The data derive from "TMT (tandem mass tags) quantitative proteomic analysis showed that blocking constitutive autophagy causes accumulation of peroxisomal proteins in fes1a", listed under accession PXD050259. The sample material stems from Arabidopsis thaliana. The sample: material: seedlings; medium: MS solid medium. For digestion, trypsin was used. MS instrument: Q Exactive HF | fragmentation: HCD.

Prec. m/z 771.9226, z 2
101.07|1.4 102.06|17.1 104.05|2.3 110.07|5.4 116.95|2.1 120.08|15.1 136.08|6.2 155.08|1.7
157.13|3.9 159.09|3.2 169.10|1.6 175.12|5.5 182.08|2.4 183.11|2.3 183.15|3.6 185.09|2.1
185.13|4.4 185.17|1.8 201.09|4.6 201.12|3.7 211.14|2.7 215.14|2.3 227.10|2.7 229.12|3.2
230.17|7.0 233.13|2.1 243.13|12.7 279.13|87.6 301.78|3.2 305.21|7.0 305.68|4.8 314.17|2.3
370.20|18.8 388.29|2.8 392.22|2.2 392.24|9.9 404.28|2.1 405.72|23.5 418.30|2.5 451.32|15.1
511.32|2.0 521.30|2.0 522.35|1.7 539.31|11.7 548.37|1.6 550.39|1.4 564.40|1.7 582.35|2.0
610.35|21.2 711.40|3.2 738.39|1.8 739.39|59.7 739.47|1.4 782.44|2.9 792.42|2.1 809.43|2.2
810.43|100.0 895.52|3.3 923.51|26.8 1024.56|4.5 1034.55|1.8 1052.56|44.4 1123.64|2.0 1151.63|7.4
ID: [TMTpro]-SFAEALEVIPY
Conf.: 0.99
Not ruled out: n/a
Modifications: a TMTpro tag on the N-terminus
Mass error: +0.3 ppm
Bonds covered: 10 of 10
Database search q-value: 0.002
Neutral mass: 1541.831 Da
Stretches of unproven order: none
Annotated peaks: 182.08 [y1] | 279.13 [y2] | 392.22 [y3] | 392.24 [b1] | 539.31 [b2] | 610.35 [b3] | 739.39 [b4] | 810.43 [b5] | 923.51 [b6] | 1052.56 [b7] | 1151.63 [b8] | 521.30 [b2-18] | 792.42 [b5-18] | 1034.55 [b7-18] | 511.32 [a2] | 582.35 [a3] | 711.40 [a4] | 782.44 [a5] | 895.52 [a6] | 1024.56 [a7] | 157.13 [internal-AL-28] | 183.15 [internal-IP-28] | 185.13 [internal-AL] | 201.09 [internal-AE] | 201.12 [internal-EV-28] | 211.14 [internal-IP] | 215.14 [internal-LE-28] | 229.12 [internal-EV] | 243.13 [internal-LE] | 314.17 [internal-EAL] | 102.06 [imm. E] | 120.08 [imm. F] | 136.08 [imm. Y] | 305.21 [tag ion]